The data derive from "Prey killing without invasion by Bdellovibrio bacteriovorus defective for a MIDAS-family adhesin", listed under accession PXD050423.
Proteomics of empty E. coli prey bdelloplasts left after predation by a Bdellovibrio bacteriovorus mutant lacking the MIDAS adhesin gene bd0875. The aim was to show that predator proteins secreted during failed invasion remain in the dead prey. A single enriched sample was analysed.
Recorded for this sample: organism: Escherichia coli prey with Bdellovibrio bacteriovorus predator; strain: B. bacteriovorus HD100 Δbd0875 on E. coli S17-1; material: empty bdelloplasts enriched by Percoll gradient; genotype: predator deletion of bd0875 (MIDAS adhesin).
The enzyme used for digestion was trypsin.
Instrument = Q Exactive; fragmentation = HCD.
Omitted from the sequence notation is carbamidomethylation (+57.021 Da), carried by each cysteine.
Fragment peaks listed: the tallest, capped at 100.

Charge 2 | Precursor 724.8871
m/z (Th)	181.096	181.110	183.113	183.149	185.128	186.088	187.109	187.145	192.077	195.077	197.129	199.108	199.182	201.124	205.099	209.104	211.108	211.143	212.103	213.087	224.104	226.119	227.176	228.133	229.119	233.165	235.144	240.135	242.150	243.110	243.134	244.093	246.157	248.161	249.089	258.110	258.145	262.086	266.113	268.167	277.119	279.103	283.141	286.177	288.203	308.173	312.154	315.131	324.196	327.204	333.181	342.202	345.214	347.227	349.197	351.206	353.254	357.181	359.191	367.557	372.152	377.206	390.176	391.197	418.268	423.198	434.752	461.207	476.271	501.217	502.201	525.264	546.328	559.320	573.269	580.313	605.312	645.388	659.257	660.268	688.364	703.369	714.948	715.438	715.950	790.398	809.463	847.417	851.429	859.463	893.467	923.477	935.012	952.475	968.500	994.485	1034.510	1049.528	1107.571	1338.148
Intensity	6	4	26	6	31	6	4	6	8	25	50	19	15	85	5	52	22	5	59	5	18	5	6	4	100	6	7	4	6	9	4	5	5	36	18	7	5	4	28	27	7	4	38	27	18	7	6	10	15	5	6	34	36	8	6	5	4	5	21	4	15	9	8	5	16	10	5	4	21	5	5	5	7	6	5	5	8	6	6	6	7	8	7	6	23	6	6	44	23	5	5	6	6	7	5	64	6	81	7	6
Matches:
  EVLIFGGQEVETK, probability 99%
Mods: none
Backbone bonds with an ion: 9 of 12
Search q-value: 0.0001
Neutral mass: 1447.760 Da
Order taken from the database: E1-V2, G7-Q8, T12-K13
Matched peaks:
201.124  a2
211.108  b2-18
229.119  b2
243.110  int. GGQ
248.161  y2
315.131  int. GQE
324.196  b3-18
342.202  b3
359.191  y3-18
372.152  int. GGQE
377.206  y3
390.176  int. FGGQ
476.271  y4
605.312  y5
790.398  y7
847.417  y8
994.485  y9
1107.571  y10